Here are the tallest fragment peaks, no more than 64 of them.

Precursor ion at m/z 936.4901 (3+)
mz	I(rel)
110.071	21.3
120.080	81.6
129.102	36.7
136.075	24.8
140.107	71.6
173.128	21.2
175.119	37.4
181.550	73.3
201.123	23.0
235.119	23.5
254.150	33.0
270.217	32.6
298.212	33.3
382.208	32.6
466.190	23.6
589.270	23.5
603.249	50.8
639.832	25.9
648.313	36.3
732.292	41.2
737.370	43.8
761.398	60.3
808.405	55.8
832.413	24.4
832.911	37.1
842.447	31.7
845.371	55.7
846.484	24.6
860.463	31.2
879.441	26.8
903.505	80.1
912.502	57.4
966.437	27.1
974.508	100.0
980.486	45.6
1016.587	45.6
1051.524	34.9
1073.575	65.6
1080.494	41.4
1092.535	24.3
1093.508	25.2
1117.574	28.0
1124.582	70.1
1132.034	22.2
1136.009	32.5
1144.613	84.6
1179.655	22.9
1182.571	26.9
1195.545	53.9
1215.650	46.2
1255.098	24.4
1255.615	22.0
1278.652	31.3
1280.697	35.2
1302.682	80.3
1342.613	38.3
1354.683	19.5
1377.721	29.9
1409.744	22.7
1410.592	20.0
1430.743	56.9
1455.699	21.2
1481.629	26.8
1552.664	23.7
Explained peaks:
m/z 175.119: y1
m/z 648.313: y5
m/z 761.398: y6
m/z 860.463: y7
m/z 974.508: y8
m/z 1073.575: y9
m/z 1144.613: y10
m/z 1215.650: y11
m/z 1302.682: y12
m/z 1430.743: y13
m/z 842.447: y16++
m/z 298.212: b2
m/z 912.502: b7
m/z 1124.582: b9
m/z 1278.652: b11
m/z 639.832: b11++
m/z 1377.721: b12
m/z 270.217: a2
m/z 254.150: int(PGV)
m/z 382.208: int(PGVQ)
Best match: LK[Propionyl]EKLEDPDPGVQSAAVNVIC[Carbamidomethyl]ELAR [very likely, 85%]; or LKEK[Propionyl]LEDPDPGVQSAAVNVIC[Carbamidomethyl]ELAR [long shot, 5%]
The site of the modification is ambiguous.
Modifications: propionylation on K2 and carbamidomethylation on C21; Elemental formula: C121H203N33O41S; Calculated mass: 2806.4535 Da; Bonds covered: 14 of 24; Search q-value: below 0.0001; Source protein: AP-3 complex subunit delta-1 (AP3D1, O14617); Position in protein: 188-212; Organism: Homo sapiens; Stretches of unproven order: L1-K2, E3-D7, P8-D9, P10-G11, C21-A24

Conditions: The study covers Escherichia coli and Homo sapiens. Recorded for this sample: strain: A549; material: cells; treatment: 4% formaldehyde fixation; dose: 1 mM labeling reagent; time: 30 min labeling; medium: Ham's F-12K with 10% FBS. Peptides were generated by digestion with trypsin. Recorded with HCD fragmentation (instrument: Orbitrap Eclipse).